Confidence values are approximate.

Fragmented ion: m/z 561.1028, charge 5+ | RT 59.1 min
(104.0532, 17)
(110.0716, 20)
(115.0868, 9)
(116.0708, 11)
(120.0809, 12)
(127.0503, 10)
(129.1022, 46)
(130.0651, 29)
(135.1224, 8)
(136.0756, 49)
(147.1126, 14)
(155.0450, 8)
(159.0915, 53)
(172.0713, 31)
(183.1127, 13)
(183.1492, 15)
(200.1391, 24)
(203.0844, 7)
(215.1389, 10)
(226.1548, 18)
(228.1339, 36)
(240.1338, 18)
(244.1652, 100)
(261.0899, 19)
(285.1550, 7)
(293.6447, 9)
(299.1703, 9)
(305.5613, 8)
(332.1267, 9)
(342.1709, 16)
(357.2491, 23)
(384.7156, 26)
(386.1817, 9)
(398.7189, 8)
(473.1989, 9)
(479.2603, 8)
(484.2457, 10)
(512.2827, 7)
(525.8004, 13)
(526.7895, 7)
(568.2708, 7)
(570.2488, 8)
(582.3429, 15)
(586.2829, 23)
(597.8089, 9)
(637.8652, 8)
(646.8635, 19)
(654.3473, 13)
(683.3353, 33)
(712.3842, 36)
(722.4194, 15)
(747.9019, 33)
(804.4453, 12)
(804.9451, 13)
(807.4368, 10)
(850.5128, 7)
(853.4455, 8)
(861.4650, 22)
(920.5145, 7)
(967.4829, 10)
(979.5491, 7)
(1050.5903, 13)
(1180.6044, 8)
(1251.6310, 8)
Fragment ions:
147.11,y1 +K
244.17,y2 +P
357.25,y3 +I
722.42,y6 +HLD
850.51,y7 +K
979.55,y8 +E
1050.59,y9 +A
525.80,y9++
582.34,y10++ +I
646.86,y11++ +E
712.38,y12++ +M
747.90,y13++ +A
804.45,y14++ +L
861.47,y15++ +N
228.13,b2 +LN
586.28,b5 +KDD
293.64,b5++
683.34,b6 +P
342.17,b6++
853.45,b8 +IG
967.48,b9 +N
484.25,b9++
597.81,b11++ +IN
654.35,b12++ +L
129.10,y1-H2O
226.15,y2-H2O
568.27,b5-H2O
200.14,a2
172.07,internal GN
203.08,internal AM
261.09,internal ME
285.16,internal IGN
299.17,internal NLA
332.13,internal AME
473.20,internal NKDD
479.26,internal HLDI
104.05,imm. M
110.07,imm. H
804.95,y14++ 13C
Putative IDs:
1. LNKDDPIGNINLAMEIAEKHLDIPK (confidence 99%)
PTMs: none
Error: -0.6 ppm
Intensity explained: 68%
Bond coverage: 18 of 24
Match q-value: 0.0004
Species: Mus musculus
Observed mass: 2800.478 Da

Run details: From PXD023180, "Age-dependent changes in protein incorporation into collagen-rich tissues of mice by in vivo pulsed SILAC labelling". The biological source of the sample is Mus musculus. Conditions of this sample: treatment: pulsed SILAC heavy lysine diet. Digestion enzyme: trypsin. Fragmentation: HCD.